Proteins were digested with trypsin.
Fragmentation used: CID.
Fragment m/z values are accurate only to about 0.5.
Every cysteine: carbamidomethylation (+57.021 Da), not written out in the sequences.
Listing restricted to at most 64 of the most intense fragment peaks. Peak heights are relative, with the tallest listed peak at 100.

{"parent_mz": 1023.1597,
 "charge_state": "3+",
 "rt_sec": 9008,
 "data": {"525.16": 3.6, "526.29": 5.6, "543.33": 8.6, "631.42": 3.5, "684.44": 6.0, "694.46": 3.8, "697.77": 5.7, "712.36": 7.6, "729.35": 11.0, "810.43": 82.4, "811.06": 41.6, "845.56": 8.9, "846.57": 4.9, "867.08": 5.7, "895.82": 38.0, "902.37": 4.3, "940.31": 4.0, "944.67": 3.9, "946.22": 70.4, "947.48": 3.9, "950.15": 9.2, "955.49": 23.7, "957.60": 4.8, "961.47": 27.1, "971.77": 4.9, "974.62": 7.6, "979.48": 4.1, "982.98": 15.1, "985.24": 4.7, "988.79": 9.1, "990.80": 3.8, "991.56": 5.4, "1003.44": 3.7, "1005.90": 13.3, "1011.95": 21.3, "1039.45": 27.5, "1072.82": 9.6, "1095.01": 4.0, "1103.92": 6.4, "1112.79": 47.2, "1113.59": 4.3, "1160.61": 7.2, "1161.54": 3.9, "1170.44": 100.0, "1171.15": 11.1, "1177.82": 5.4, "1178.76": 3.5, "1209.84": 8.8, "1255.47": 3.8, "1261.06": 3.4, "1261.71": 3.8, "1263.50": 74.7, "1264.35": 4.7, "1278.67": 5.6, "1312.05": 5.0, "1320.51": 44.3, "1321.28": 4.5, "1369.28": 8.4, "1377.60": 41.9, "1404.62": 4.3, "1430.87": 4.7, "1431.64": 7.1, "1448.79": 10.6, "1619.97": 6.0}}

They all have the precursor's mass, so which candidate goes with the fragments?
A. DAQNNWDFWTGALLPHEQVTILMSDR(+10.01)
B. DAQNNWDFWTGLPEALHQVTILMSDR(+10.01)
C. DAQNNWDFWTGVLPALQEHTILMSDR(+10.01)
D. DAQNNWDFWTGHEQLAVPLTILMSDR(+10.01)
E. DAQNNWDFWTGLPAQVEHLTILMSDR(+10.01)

Result: B, DAQNNWDFWTGLPEALHQVTILMSDR(+10.01).

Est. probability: 99%
Interpreted peaks: y20++ at 1170.44, y14++ at 810.43, y21++ at 1263.50, y17++ at 946.22, y19++ at 1112.79, y22++ at 1320.51, y23++ at 1377.60, y16++ at 895.82, y18++ at 1039.45, y24+++ at 961.47, y24-H2O+++ at 955.49, b6 at 729.35, b12 at 1448.79, y9 at 1072.82, y7 at 845.56, y10 at 1209.84, b5 at 543.33, b6-NH3 at 712.36, b9-NH3 at 1160.61, b12-NH3 at 1431.64, y14 at 1619.97, y15++ at 867.08, b10 at 1278.67, b5-NH3 at 526.29, b8 at 991.56, y7 isotope at 846.57, b9-NH3 isotope at 1161.54, y8 at 944.67, b10-NH3 at 1261.71, y5 at 631.42